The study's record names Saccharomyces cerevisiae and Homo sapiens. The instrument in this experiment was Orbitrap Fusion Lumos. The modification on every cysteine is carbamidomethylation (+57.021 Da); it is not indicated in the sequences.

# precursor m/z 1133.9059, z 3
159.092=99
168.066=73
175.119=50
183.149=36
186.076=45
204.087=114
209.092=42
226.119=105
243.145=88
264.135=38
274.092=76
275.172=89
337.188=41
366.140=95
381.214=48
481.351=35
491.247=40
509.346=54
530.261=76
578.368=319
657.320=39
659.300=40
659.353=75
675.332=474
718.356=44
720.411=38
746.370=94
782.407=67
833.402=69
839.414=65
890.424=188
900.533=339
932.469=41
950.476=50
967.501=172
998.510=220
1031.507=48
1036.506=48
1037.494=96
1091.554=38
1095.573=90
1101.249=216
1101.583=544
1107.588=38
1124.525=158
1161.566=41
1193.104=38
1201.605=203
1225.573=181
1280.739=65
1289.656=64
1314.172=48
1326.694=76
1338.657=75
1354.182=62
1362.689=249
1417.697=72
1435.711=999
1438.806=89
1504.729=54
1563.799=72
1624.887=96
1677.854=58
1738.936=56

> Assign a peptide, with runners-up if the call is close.
KLGPIS(+79.97)PPQPPSVSAWNKPLTSFGSAPSSEGAK
Est. probability: 99%

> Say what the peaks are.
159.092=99 imm. W
168.066=73 unknown
175.119=50 unknown
183.149=36 unknown
186.076=45 unknown
204.087=114 unknown
209.092=42 unknown
226.119=105 internal PQ
243.145=88 internal NK
264.135=38 unknown
274.092=76 unknown
275.172=89 y3
337.188=41 unknown
366.140=95 unknown
381.214=48 internal PPSV
481.351=35 a5
491.247=40 y5
509.346=54 b5
530.261=76 unknown
578.368=319 b6-H3PO4
657.320=39 y7-H2O
659.300=40 unknown
659.353=75 unknown
675.332=474 y7
718.356=44 y15^2
720.411=38 unknown
746.370=94 y8
782.407=67 y16^2
833.402=69 y9
839.414=65 unknown
890.424=188 y10
900.533=339 b9-H3PO4
932.469=41 y18^2
950.476=50 unknown
967.501=172 unknown
998.510=220 b9
1031.507=48 unknown
1036.506=48 unknown
1037.494=96 y11
1091.554=38 unknown
1095.573=90 b10
1101.249=216 precursor-H3PO4^3
1101.583=544 precursor-H3PO4^3 isotope
1107.588=38 unknown
1124.525=158 y12
1161.566=41 unknown
1193.104=38 y24-NH3^2
1201.605=203 y24^2
1225.573=181 y13
1280.739=65 b13-H3PO4
1289.656=64 unknown
1314.172=48 y26^2
1326.694=76 unknown
1338.657=75 y14
1354.182=62 b26-H2O^2
1362.689=249 y27^2
1417.697=72 y15-H2O
1435.711=999 y15
1438.806=89 b15-H3PO4
1504.729=54 unknown
1563.799=72 y16
1624.887=96 b16-H3PO4
1677.854=58 y17
1738.936=56 b17-H3PO4

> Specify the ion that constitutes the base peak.
Ion: y15. m/z: 1435.711. Corresponds to the last 15 residues (PLTSFGSAPSSEGAK), charge 1+.